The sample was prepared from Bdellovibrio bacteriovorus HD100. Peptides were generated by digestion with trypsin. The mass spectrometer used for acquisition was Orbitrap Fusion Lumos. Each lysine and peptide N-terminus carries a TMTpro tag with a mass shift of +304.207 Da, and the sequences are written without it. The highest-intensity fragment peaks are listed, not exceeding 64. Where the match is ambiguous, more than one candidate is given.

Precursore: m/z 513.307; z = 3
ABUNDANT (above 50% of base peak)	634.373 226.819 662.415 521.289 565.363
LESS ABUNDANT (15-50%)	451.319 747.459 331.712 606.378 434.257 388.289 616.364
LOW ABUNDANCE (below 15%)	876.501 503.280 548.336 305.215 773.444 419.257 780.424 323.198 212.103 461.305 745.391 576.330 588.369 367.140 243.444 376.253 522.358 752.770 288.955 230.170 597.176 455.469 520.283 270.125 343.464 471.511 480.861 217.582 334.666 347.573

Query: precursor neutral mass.
(m/z − 1.00728) × 3 = 1536.899 Da.

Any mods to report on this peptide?
No, there is none to report.

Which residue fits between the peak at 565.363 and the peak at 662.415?
Observed 97.052, residue mass 97.053, matched to proline (P).

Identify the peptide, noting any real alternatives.
ESILEPNK (confidence 99%)

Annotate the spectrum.
634.373 b3 | 662.415 y3 | 521.289 b2 | 565.363 y2 | 451.319 y1 | 747.459 b4 | 331.712 y3²⁺ | 606.378 a3 | 434.257 b1 | 616.364 b3-H2O | 876.501 b5 | 503.280 b2-H2O | 548.336 y2-NH3 | 305.215 intact tag | 773.444 y4-H2O | 323.198 y3-NH3²⁺ | 212.103 internal-PN

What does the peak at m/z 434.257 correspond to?
The signal at m/z 434.257 corresponds to b1, namely the first residue (E), charge 1+.